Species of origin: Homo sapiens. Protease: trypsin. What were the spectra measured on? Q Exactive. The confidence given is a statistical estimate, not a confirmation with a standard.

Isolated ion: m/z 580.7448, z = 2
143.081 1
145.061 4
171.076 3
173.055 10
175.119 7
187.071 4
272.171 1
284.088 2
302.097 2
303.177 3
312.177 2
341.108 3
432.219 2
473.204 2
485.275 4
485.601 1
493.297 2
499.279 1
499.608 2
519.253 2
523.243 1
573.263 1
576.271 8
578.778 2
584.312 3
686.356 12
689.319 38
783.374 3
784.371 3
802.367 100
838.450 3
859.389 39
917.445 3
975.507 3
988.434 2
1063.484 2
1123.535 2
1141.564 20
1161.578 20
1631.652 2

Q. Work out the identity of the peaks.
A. y1 175.119, y3 303.177, y4 432.219, y5 519.253, y6 576.271, y7 689.319, y8 802.367, y9 859.389, y10 988.434, b2 173.055, b3 302.097, b3-H2O 284.088, b4-H2O 341.108, a2 145.061, internal GP[Oxidation]-CO 143.081, internal GP[Oxidation] 171.076, internal EG 187.071

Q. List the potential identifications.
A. GDEGP[Oxidation]P[Oxidation]GSEGAR
Posterior probability: 90%